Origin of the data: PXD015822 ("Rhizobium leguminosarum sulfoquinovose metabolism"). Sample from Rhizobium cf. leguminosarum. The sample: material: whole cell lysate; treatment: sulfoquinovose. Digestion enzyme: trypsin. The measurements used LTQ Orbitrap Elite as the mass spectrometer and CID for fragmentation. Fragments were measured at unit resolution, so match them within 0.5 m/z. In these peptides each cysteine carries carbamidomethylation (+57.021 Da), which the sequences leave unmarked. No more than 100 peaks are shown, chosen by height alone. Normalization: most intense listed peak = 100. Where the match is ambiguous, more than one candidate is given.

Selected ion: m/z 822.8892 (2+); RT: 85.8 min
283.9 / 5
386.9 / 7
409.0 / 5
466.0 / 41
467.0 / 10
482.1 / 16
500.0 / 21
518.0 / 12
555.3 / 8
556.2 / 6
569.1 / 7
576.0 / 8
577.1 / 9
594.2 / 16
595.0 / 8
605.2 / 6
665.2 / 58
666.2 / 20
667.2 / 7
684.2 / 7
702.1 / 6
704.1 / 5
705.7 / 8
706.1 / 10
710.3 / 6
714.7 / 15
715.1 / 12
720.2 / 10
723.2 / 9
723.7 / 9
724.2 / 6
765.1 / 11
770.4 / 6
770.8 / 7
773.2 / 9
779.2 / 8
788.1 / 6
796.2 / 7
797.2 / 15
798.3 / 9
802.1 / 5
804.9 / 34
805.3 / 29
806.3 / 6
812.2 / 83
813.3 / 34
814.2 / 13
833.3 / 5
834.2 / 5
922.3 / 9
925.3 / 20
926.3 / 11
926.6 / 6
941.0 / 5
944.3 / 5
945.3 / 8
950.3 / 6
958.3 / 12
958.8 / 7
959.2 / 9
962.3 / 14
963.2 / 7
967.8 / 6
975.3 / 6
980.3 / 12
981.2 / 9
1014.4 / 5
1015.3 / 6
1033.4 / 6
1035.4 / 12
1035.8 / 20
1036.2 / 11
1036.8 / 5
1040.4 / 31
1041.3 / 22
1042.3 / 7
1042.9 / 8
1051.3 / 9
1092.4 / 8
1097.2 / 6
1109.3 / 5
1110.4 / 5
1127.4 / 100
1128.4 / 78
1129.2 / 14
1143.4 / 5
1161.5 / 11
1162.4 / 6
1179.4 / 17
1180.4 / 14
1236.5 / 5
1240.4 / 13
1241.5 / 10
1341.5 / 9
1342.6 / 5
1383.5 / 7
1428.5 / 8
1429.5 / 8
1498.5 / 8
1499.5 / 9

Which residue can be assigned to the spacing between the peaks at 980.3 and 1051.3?
Peak-to-peak difference 71.0; matches alanine (A), residue mass 71.0.

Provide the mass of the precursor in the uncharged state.
M = (m/z − 1.00728) × 2 = 1643.764 Da.

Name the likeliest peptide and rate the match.
SESTLSDIFAQGFDK - 99%

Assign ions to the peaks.
409.0 (y3), 466.0 (y4), 467.0 (y4 isotope), 500.0 (b5-H2O), 518.0 (b5), 555.3 (y10-H2O++), 577.1 (a6 or y5-NH3), 594.2 (y5), 595.0 (y5 isotope), 605.2 (b6), 665.2 (y6), 666.2 (y6 isotope), 702.1 (b7-H2O), 714.7 (y13++), 720.2 (b7), 779.2 (y14++), 805.3 (a8), 812.2 (y7), 813.3 (y7 isotope), 833.3 (b8), 925.3 (y8), 926.3 (y8 isotope), 962.3 (b9-H2O), 963.2 (b9-H2O isotope), 980.3 (b9), 981.2 (b9 isotope), 1033.4 (b10-H2O), 1040.4 (y9), 1041.3 (y9 isotope), 1051.3 (b10), 1109.3 (y10-H2O), 1110.4 (y10-NH3), 1127.4 (y10), 1128.4 (y10 isotope), 1179.4 (b11), 1180.4 (b11 isotope), 1236.5 (b12), 1240.4 (y11), 1241.5 (y11 isotope), 1341.5 (y12), 1342.6 (y12 isotope), 1383.5 (b13), 1428.5 (y13), 1429.5 (y13 isotope), 1498.5 (b14), 1499.5 (b14 isotope)